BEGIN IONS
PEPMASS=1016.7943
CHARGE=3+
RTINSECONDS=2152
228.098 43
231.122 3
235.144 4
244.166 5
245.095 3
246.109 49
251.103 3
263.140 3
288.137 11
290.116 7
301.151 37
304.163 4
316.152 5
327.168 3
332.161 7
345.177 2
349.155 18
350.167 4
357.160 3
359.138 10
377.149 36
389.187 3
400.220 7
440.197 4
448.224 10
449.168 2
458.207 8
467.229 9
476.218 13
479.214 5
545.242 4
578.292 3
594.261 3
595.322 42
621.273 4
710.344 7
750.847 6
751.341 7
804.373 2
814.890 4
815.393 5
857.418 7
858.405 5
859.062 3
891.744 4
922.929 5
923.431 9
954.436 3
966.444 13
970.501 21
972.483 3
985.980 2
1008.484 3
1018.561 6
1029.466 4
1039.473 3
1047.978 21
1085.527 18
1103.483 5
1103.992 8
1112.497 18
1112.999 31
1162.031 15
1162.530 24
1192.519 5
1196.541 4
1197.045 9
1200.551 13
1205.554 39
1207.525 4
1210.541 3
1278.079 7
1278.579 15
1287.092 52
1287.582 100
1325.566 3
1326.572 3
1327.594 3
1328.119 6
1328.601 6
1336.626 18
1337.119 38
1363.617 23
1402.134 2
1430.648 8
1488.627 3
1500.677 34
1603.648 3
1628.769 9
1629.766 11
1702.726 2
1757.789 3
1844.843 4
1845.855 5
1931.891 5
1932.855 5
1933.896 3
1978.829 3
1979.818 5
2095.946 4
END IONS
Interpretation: STGMVYSVEYSSEKHYDDLFDKYER, probability 0.99
Modifications: none
Formula: C135H194N32O47S
Theoretical neutral mass: 3047.3495 Da
Precursor error: +3.8 ppm
Backbone bonds with an ion: 22 of 24
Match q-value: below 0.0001
Source protein: Vitellogenin B (A0A4Y5R7W2)
Precursor neutral mass: 3047.361 Da
Order not shown by the fragments: S1-T2, E24-R25
Fragment matches: 1287.09: y_20++, 246.11: b_3, 228.10: b_3-H2O, 595.32: y_4, 1205.55: y_19++, 1337.12: y_21++ iso1, 377.15: b_4, 1500.68: y_11, 1113.00: y_17++ iso1, 1162.53: y_18++ iso1, 1363.62: y_10, 1047.98: y_16++, 970.50: y_7, 349.16: a_4, 1112.50: y_17++, 1085.53: y_8, 1336.63: y_21++, 1278.58: y_20-NH3++, 1162.03: y_18++, 476.22: b_5, 1200.55: y_9, 966.44: y_15++, 1629.77: y_12 iso1, 288.14: int(GMV), 359.14: b_4-H2O, 448.22: a_5, 467.23: y_3, 1628.77: y_12, 1197.05: y_19-NH3++, 923.43: y_14++ iso1, 458.21: b_5-H2O, 1430.65: y_23++, 1103.99: y_17-NH3++, 857.42: y_6, 290.12: int(TGM), 710.34: y_5, 1278.08: y_20-H2O++, 1328.12: y_21-NH3++, 750.85: y_11++, 815.39: y_12++ iso1, 1845.86: y_14 iso1, 922.93: y_14++, 479.21: int(YSVE), 1103.48: y_17-H2O++, 316.15: int(SVE), 1931.89: y_15, 621.27: b_6-H2O, 304.16: y_2, 814.89: y_12++, 1196.54: y_19-H2O++, 1844.84: y_14, 235.14: int(VY-CO), 1757.79: y_13, 389.19: int(TGMV), 251.10: int(YS), 954.44: b_9, 263.14: int(VY), 1327.59: y_21-H2O++, 327.17: int(SEK-H2O), 578.29: y_4-NH3, 1039.47: y_16-NH3++, 345.18: int(SEK), 1402.13: y_22++

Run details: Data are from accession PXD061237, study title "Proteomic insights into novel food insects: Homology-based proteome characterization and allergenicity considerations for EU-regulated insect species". Dried whole insects milled to powder; heterogeneous phase digestion with trypsin after TCEP reduction and IAA alkylation; nano-HPLC C18 (short 12 min or long 92 min gradient), Q Exactive DDA top 10. Experimental condition: material: dried whole insect powder. Protein cleavage by trypsin. The measurements were made on Q Exactive HF.